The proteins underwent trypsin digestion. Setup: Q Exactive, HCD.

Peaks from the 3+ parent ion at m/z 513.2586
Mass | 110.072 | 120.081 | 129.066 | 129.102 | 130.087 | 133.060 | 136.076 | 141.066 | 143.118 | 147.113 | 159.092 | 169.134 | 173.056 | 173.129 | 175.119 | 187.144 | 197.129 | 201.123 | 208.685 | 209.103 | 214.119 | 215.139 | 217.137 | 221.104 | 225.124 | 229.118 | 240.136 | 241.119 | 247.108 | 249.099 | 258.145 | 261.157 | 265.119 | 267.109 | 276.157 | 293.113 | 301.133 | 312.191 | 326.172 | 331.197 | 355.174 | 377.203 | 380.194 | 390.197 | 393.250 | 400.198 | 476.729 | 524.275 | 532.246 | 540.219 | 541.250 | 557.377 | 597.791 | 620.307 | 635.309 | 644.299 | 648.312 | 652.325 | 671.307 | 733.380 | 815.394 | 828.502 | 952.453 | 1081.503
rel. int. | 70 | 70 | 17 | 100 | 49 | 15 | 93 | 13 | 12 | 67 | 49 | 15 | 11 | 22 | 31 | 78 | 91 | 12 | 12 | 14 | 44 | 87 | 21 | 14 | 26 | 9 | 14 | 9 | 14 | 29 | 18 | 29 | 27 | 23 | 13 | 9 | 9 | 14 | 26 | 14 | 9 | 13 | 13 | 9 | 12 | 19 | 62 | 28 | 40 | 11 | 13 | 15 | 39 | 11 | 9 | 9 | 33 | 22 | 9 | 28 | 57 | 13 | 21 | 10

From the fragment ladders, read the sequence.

Since the precursor at m/z 513.2586 has charge 3+, its neutral mass is 1536.754 Da.

Reading from the C-terminal end, the y series starts at water plus a proton (19.018):
y1 147.113: +128.095 = K
y2 276.157: +129.044 = E
y3 377.203: +101.046 = T
y4 524.275: +147.072 = F
y5 652.325: +128.050 = Q
y6 815.394: +163.069 = Y
y7 952.453: +137.059 = H
y8 1081.503: +129.050 = E
Difference between MH+ and the last y ion: 456.26 = a stretch of undetermined residues

That gives [456.26 Da]EHYQFTEK; these steps do not settle the rest.

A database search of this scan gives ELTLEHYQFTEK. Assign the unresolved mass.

ELTL accounts for the 456.26 gap (calc. 456.258).
Its calculated mass is 1536.746 Da, and the precursor gives 1536.754.

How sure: 99%
Ion assignments: 147.113 = y1, 276.157 = y2, 377.203 = y3, 524.275 = y4, 652.325 = y5, 815.394 = y6, 952.453 = y7, 476.729 = y7^2+, 1081.503 = y8, 541.250 = y8^2+, 597.791 = y9^2+, 648.312 = y10^2+, 129.102 = y1-18, 130.087 = y1-17, 258.145 = y2-18, 635.309 = y5-17, 532.246 = y8-18^2+, 225.124 = b2-18, 326.172 = b3-18, 215.139 = a2, 249.099 = internal-EH-18, 267.109 = internal-EH, 380.194 = internal-LEH, 110.072 = immonium H, 120.081 = immonium F, 136.076 = immonium Y